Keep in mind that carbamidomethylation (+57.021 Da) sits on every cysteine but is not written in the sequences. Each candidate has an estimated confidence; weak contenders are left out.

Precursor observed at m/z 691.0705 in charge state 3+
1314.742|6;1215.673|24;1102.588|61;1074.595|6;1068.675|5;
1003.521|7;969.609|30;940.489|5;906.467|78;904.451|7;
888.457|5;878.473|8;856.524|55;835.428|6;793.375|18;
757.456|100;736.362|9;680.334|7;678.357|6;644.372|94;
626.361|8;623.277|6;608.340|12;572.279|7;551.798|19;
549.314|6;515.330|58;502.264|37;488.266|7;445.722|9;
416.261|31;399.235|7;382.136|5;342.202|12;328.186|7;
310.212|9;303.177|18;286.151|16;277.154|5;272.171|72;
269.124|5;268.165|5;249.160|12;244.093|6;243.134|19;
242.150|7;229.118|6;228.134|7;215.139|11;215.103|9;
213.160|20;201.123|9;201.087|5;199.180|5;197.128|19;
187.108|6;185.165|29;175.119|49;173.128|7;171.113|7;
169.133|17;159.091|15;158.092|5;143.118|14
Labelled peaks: a2 143.118, y1-NH3 158.092, int(PV-CO) 169.133, b2 171.113, y1 175.119, int(VL-CO) 185.165, int(PV) 197.128, int(DL-CO) 201.123, int(VL) 213.160, int(LE-CO) 215.139, b3 228.134, int(DL) 229.118, int(IQ) 242.150, int(LE) 243.134, y2-NH3 286.151, y2 303.177, int(LPV) 310.212, int(VLE) 342.202, int(HED) 382.136, y3-NH3 399.235, y3 416.261, b10²⁺ 502.264, y4 515.330, b6 549.314, b11²⁺ 551.798, b12²⁺ 608.340, y5-H2O 626.361, y5 644.372, b7 678.357, y6 757.456, y7 856.524, a9 878.473, b9-H2O 888.457, b9 906.467, y8 969.609, b10 1003.521, y9 1068.675, a11 1074.595, b11 1102.588, b12 1215.673, b13 1314.742
Best candidate: AVGLAHEDLPVLVLEVIQR (prob. 99%)
Modified residues: none; Precursor mass error: +2.9 ppm; Explained intensity: 80%; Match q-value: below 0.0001; Protein: UPF0250 protein VSAL_I0981 (VSAL_I0981, B6EIF5); Observed mass: 2070.190 Da; Residues whose order the peaks leave open: A1-V2, L4-H6, D8-L9

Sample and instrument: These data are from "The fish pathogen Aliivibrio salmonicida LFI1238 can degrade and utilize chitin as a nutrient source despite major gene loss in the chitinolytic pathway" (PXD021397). This one is from Aliivibrio salmonicida LFI1238. Digest: trypsin. The instrument in this experiment was Q Exactive; ions were fragmented by HCD.